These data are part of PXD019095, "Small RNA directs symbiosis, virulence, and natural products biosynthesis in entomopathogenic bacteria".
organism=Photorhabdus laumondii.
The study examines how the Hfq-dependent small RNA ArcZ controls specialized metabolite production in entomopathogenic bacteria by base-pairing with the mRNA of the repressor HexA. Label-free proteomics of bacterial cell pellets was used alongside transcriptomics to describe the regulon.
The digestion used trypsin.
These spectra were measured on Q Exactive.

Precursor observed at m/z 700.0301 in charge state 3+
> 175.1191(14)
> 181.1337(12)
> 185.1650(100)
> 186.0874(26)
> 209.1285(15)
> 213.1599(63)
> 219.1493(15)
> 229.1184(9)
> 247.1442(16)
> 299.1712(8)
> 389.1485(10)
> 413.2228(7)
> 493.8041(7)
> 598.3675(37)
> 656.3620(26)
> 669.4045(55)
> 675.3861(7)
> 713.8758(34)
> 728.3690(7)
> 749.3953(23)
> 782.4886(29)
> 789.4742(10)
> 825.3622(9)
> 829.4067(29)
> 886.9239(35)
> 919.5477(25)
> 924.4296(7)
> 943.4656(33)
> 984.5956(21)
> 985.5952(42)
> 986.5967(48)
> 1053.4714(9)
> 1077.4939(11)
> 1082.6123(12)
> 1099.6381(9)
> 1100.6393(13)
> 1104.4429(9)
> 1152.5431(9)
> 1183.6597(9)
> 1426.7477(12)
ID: IVLDC(+57.02)AN(+0.98)GATYHIAPNVLR (prob. 95%)
Modifications: carbamidomethylation on C5 and deamidation on N7; Theoretical neutral mass: 2097.0677 Da; Precursor error: +0.4 ppm; Cleavages seen: 13 of 18; From protein: Phosphoglucosamine mutase (glmM, Q7MYY3); Protein's organism: Photorhabdus laumondii
Fragment assignments: {"y1": 175.1191, "a2": 185.1650, "b2": 213.1599, "internal-LD": 229.1184, "internal-LDC(+57.02)": 389.1485, "y5": 598.3675, "y12++": 656.3620, "y6": 669.4045, "y13++": 713.8758, "y14++": 749.3953, "y7": 782.4886, "y15++": 829.4067, "y16++": 886.9239, "y8": 919.5477, "y17++": 943.4656, "y9": 1082.6123, "y10": 1183.6597, "y13": 1426.7477}